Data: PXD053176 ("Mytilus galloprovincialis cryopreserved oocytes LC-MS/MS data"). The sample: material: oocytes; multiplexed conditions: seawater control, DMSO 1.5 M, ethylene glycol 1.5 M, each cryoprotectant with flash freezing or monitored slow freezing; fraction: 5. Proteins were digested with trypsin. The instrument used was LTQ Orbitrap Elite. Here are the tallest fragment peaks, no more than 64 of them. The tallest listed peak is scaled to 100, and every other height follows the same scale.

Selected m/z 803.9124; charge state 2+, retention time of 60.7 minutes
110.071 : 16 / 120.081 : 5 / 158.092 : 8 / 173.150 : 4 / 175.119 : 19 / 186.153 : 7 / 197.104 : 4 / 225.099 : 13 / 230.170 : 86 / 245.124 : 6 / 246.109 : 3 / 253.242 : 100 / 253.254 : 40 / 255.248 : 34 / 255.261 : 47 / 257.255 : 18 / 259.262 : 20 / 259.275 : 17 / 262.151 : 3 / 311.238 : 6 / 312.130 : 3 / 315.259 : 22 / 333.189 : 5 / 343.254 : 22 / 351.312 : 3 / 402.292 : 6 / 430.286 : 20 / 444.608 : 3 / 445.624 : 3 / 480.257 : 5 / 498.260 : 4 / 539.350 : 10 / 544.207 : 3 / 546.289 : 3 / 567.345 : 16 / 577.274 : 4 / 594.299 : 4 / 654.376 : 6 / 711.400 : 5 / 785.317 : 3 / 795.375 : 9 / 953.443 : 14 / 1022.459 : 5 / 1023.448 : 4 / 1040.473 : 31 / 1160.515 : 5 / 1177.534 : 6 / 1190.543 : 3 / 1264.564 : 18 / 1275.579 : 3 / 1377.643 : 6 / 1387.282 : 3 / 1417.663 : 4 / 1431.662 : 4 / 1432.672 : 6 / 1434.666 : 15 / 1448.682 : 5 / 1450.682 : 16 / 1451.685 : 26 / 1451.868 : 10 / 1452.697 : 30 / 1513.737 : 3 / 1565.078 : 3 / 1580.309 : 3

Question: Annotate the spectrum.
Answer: 230.17 tag ion, 1040.47 y10, 343.25 b1, 315.26 a1, 430.29 b2, 175.12 y1, 1264.56 y12, 567.35 b3, 110.07 imm(H), 953.44 y9, 539.35 a3, 795.38 y7, 158.09 y1-17, 654.38 b4, 1177.53 y11, 402.29 a2, 245.12 y2-17, 120.08 imm(F), 333.19 y3, 480.26 y4, 1022.46 y10-18, 711.40 b5, 1160.52 y11-17, 498.26 b8-18^2+, 594.30 y5, 577.27 y5-17, 1023.45 y10-17, 262.15 y2, 312.13 int. SHS, 246.11 int. SGT

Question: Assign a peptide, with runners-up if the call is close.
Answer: (tmt)-LSHSGTSNNFASR
How sure: firm
Next best: nothing close

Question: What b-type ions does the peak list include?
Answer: b1, b2, b3, b4 and b5.